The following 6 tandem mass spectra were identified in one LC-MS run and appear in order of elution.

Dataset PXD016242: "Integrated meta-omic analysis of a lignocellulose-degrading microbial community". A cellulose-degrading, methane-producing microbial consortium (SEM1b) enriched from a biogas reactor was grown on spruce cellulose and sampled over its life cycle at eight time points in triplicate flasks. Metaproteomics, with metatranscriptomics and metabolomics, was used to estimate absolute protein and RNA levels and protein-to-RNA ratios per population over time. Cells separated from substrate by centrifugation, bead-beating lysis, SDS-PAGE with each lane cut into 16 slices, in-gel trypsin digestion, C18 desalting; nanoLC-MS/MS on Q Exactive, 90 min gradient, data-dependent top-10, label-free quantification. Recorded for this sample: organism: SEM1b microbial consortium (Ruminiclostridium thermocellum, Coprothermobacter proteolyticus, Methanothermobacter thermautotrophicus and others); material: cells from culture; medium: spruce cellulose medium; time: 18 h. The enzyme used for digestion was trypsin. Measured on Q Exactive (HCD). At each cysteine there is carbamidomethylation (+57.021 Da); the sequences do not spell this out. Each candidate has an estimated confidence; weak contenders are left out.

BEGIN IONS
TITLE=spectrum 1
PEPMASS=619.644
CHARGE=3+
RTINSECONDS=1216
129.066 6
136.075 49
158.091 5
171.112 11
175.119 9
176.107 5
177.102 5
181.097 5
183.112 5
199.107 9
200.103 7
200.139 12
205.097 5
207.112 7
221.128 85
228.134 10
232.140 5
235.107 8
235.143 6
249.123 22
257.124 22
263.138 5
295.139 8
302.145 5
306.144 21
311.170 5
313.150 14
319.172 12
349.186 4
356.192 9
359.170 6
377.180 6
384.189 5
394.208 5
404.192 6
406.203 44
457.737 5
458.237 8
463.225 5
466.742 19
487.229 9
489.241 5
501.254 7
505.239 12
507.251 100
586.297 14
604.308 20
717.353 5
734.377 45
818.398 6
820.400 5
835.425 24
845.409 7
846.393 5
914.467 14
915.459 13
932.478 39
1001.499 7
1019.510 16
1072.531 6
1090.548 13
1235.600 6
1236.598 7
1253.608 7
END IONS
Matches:
- TFGAQVYASPTNLTSSGR, secure
Modifications: none
Bonds covered: 15 of 17
Ion assignments: 129.066 -> internal GA, 136.075 -> immonium Y, 158.091 -> y1-17, 171.112 -> internal PT-28, 175.119 -> y1, 177.102 -> internal FG-28, 181.097 -> internal PT-18, 199.107 -> internal PT, 200.103 -> internal AQ, 200.139 -> internal QV-28, 205.097 -> internal FG, 207.112 -> internal YA-28, 221.128 -> a2, 228.134 -> internal QV, 232.140 -> y2, 235.107 -> internal YA, 235.143 -> internal VY-28, 249.123 -> b2, 257.124 -> internal GAQ, 263.138 -> internal VY, 295.139 -> internal PTN-18, 302.145 -> y3-17, 306.144 -> b3, 313.150 -> internal PTN, 319.172 -> y3, 349.186 -> a4, 356.192 -> internal GAQV, 359.170 -> b4-18, 377.180 -> b4, 404.192 -> internal FGAQ, 406.203 -> y4, 457.737 -> y9-18^2, 466.742 -> y9^2, 487.229 -> b5-18, 489.241 -> y5-18, 501.254 -> y10-18^2, 505.239 -> b5, 507.251 -> y5, 586.297 -> b6-18, 604.308 -> b6, 717.353 -> y7-17, 734.377 -> y7, 818.398 -> y8-17, 820.400 -> b8-18, 835.425 -> y8, 914.467 -> y9-18, 915.459 -> y9-17, 932.478 -> y9, 1001.499 -> y10-18, 1019.510 -> y10, 1072.531 -> y11-18, 1090.548 -> y11, 1235.600 -> y12-18, 1236.598 -> y12-18 13C, 1253.608 -> y12

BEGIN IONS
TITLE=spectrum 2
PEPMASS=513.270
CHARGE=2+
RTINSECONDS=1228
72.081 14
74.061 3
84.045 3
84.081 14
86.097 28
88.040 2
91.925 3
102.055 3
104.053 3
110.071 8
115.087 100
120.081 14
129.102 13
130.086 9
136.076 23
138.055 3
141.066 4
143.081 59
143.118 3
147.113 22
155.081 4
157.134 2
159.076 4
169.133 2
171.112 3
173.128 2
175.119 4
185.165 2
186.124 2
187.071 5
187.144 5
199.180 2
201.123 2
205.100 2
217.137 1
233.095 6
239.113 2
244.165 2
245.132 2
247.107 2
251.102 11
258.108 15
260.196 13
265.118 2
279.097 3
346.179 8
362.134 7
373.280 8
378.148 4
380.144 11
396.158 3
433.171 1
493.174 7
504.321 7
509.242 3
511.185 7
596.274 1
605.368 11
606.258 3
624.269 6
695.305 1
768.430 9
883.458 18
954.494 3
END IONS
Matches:
- AADYTMLIK, secure
Modifications: none
Bonds covered: 8 of 8
Ion assignments: 74.061 -> immonium T, 84.081 -> immonium K-17, 86.097 -> immonium L/I, 88.040 -> immonium D, 104.053 -> immonium M, 115.087 -> a2, 129.102 -> y1-18, 130.086 -> y1-17, 136.076 -> immonium Y, 143.081 -> b2, 147.113 -> y1, 159.076 -> internal AD-28, 187.071 -> internal AD, 205.100 -> internal TM-28, 217.137 -> internal ML-28, 233.095 -> internal TM, 245.132 -> internal ML, 247.107 -> internal YT-18, 251.102 -> internal DY-28, 258.108 -> b3, 260.196 -> y2, 265.118 -> internal YT, 279.097 -> internal DY, 346.179 -> internal TML, 362.134 -> internal DYT-18, 373.280 -> y3, 378.148 -> internal YTM-18, 380.144 -> internal DYT, 396.158 -> internal YTM, 504.321 -> y4, 509.242 -> internal YTML, 511.185 -> internal DYTM, 605.368 -> y5, 768.430 -> y6, 883.458 -> y7, 954.494 -> y8

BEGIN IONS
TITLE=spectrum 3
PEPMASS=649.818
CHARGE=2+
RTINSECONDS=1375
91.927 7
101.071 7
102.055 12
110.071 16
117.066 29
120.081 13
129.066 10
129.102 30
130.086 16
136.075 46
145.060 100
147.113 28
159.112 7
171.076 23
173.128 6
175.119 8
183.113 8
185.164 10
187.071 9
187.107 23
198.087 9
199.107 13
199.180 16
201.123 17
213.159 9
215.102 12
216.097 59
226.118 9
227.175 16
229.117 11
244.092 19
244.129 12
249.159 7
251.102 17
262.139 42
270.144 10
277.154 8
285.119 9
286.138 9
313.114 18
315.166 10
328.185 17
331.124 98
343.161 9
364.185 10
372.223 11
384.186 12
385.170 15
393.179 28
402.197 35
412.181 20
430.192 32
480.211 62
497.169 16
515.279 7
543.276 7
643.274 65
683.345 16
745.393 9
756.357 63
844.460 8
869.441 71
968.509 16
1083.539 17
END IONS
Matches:
- SGADVIIYSMDK, secure
Modifications: none
Bonds covered: 10 of 11
Ion assignments: 101.071 -> internal GA-28, 117.066 -> a2, 129.066 -> internal GA, 129.102 -> y1-18, 130.086 -> y1-17, 136.075 -> immonium Y, 145.060 -> b2, 147.113 -> y1, 185.164 -> internal VI-28, 187.071 -> internal AD, 187.107 -> internal DV-28, 198.087 -> b3-18, 199.180 -> internal II-28, 213.159 -> internal VI, 215.102 -> internal DV, 216.097 -> b3, 227.175 -> internal II, 244.092 -> internal GAD, 244.129 -> y2-18, 249.159 -> internal IY-28, 251.102 -> internal YS, 262.139 -> y2, 277.154 -> internal IY, 286.138 -> internal ADV, 313.114 -> b4-18, 328.185 -> internal DVI, 331.124 -> b4, 343.161 -> internal GADV, 364.185 -> internal IYS, 393.179 -> y3, 402.197 -> a5, 412.181 -> b5-18, 430.192 -> b5, 480.211 -> y4, 497.169 -> internal YSMD, 515.279 -> a6, 543.276 -> b6, 643.274 -> y5, 756.357 -> y6, 869.441 -> y7, 968.509 -> y8, 1083.539 -> y9

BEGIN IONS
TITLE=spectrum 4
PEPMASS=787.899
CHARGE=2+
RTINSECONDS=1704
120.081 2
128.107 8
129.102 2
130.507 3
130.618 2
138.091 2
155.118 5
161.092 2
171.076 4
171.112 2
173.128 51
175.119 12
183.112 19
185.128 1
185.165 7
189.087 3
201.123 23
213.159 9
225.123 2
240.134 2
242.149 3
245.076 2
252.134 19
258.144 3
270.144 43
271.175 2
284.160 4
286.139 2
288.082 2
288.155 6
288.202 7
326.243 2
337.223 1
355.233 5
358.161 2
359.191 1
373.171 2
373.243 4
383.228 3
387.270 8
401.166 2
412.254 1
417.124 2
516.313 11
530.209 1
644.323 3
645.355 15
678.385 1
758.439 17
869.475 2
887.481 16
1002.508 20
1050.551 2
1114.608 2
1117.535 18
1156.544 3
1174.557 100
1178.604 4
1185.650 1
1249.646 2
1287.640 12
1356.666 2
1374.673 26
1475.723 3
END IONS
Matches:
- VTSIGDDELEEVIR, secure
Modifications: none
Bonds covered: 13 of 13
Ion assignments: 161.092 -> internal TS-28, 171.076 -> internal TS-18, 171.112 -> internal IG, 173.128 -> a2, 175.119 -> y1, 183.112 -> b2-18, 185.165 -> internal VI-28, 189.087 -> internal TS, 201.123 -> b2, 213.159 -> internal VI, 240.134 -> internal SIG-18, 245.076 -> internal DE, 258.144 -> internal SIG, 270.144 -> b3-18, 271.175 -> y2-17, 286.139 -> internal IGD, 288.082 -> internal GDD, 288.155 -> b3, 288.202 -> y2, 358.161 -> internal DEL, 359.191 -> internal TSIG, 373.171 -> internal SIGD, 383.228 -> b4-18, 387.270 -> y3, 401.166 -> internal IGDD, 417.124 -> internal GDDE, 516.313 -> y4, 644.323 -> y11^2, 645.355 -> y5, 758.439 -> y6, 869.475 -> y7-18, 887.481 -> y7, 1002.508 -> y8, 1117.535 -> y9, 1156.544 -> y10-18, 1174.557 -> y10, 1287.640 -> y11, 1356.666 -> y12-18, 1374.673 -> y12, 1475.723 -> y13

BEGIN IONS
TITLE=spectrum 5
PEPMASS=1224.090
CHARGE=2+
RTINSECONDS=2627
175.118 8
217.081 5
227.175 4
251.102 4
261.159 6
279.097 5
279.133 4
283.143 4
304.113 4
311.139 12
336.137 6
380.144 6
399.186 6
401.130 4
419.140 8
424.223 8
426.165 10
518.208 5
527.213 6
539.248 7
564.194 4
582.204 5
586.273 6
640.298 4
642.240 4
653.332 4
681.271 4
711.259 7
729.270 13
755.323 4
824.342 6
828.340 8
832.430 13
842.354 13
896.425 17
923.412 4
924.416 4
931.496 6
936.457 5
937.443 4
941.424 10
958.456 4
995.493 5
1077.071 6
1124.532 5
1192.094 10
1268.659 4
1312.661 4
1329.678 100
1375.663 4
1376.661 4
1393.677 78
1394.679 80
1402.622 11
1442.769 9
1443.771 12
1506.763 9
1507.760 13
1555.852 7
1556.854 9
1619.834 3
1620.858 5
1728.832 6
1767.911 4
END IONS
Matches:
- VSDTDYFLIPTAEVPVTNM[Oxidation]YR, probable
Modifications: oxidation on M19
Bonds covered: 9 of 20
Ion assignments: 175.118 -> y1, 304.113 -> internal SDT, 380.144 -> internal TDY, 399.186 -> internal PTAE, 419.140 -> internal SDTD, 424.223 -> internal YFL, 426.165 -> internal DYF, 518.208 -> b5, 527.213 -> internal TDYF, 539.248 -> internal DYFL, 640.298 -> y11-17^2, 681.271 -> b6, 828.340 -> b7, 832.430 -> y7-64, 896.425 -> y7, 923.412 -> b8-18, 924.416 -> b8-18 13C, 931.496 -> y8-64, 941.424 -> b8, 995.493 -> y8, 1124.532 -> y9, 1192.094 -> precursor-64^2, 1329.678 -> y12-64, 1375.663 -> y12-18, 1376.661 -> y12-17, 1393.677 -> y12, 1394.679 -> y12 13C, 1442.769 -> y13-64, 1443.771 -> y13-64 13C, 1506.763 -> y13, 1507.760 -> y13 13C, 1555.852 -> y14-64, 1556.854 -> y14-64 13C, 1619.834 -> y14

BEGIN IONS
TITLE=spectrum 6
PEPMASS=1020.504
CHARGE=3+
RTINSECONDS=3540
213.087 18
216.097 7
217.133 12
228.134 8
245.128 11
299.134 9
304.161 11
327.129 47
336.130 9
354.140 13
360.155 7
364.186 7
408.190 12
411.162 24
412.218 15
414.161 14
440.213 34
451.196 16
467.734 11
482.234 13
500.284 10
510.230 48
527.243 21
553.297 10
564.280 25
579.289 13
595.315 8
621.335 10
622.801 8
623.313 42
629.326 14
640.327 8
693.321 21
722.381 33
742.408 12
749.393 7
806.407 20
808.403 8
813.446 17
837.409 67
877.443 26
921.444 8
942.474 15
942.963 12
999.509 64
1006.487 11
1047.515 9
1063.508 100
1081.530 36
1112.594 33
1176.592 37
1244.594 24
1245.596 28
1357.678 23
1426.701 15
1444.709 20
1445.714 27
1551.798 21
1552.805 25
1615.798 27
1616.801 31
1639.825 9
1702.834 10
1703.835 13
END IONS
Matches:
- SEHGVIVDPFYLSPENLIGDALELM[Oxidation]ER, secure
Modifications: oxidation on M25
Bonds covered: 17 of 26
Ion assignments: 213.087 -> internal DP, 217.133 -> internal PF-28, 228.134 -> internal NL, 245.128 -> internal PF, 304.161 -> y2, 336.130 -> b3-18, 354.140 -> b3, 360.155 -> internal DPF, 364.186 -> internal YLS, 408.190 -> internal PFY, 411.162 -> b4, 451.196 -> y3, 467.734 -> b9^2, 482.234 -> a5, 500.284 -> y4-64, 510.230 -> b5, 564.280 -> y4, 595.315 -> a6, 622.801 -> b11^2, 623.313 -> b6, 629.326 -> y11-18^2, 693.321 -> y5, 722.381 -> b7, 742.408 -> y6-64, 806.407 -> y6, 808.403 -> y14^2, 813.446 -> y7-64, 837.409 -> b8, 877.443 -> y7, 1081.530 -> b10, 1244.594 -> b11, 1245.596 -> b11 13C, 1357.678 -> b12, 1426.701 -> b13-18, 1444.709 -> b13, 1445.714 -> b13 13C, 1551.798 -> y14-64, 1552.805 -> y14-64 13C, 1615.798 -> y14, 1616.801 -> y14 13C, 1702.834 -> y15, 1703.835 -> y15 13C